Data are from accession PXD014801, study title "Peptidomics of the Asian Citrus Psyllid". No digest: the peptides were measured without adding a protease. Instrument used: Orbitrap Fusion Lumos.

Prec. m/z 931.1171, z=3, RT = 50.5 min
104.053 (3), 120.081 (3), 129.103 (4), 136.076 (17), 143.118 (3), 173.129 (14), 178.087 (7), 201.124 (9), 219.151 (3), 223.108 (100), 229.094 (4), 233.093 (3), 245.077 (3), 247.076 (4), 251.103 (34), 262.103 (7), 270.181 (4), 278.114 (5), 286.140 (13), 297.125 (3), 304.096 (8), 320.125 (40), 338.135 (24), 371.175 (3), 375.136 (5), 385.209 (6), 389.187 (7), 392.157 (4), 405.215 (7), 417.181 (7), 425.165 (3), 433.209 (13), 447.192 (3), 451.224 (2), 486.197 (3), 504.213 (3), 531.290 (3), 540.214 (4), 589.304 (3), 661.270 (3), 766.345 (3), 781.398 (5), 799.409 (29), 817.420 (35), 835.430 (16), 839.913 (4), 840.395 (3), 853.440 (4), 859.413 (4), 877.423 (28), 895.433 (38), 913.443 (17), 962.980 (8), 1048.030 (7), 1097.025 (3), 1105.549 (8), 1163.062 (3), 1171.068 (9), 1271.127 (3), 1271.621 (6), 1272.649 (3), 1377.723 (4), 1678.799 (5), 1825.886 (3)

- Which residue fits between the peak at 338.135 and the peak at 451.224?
  The observed gap, 113.089, agrees with the residue mass of leucine or isoleucine (L/I), 113.084.

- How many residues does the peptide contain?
  24 residues in total.

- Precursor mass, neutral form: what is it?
  By the relation M = (m/z − 1.00728) × 3, M is 2790.329 Da.

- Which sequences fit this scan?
  SYSLMDGIVFGEDLRDKVLNNYNE [very high]

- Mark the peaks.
  104.053 is imm(M), 120.081 is imm(F), 136.076 is imm(Y), 173.129 is SL-CO internal, 201.124 is SL internal, 223.108 is a2, 229.094 is NN internal, 233.093 is b2-H2O, 245.077 is y2-NH3, 247.076 is MD internal, 251.103 is b2, 262.103 is y2, 270.181 is GIV internal, 278.114 is NY internal, 286.140 is DGI internal, 304.096 is MDG internal, 320.125 is b3-H2O, 338.135 is b3, 385.209 is DGIV internal, 392.157 is NNY internal, 417.181 is LMDG internal, 425.165 is y3, 433.209 is b4-H2O, 447.192 is SLMD internal, 451.224 is b4, 766.345 is y6, 839.913 is y14 2+, 913.443 is y15 2+, 962.980 is y16 2+, 1048.030 is y18 2+, 1097.025 is y19-NH3 2+, 1105.549 is y19 2+, 1171.068 is y20 2+, 1271.127 is y22 2+, 1271.621 is y22 2+ iso1, 1377.723 is y11, 1678.799 is y14, 1825.886 is y15

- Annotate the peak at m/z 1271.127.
  m/z 1271.127 is due to y22 2+, that is, the last 22 residues (SLMDGIVFGEDLRDKVLNNYNE), charge 2+.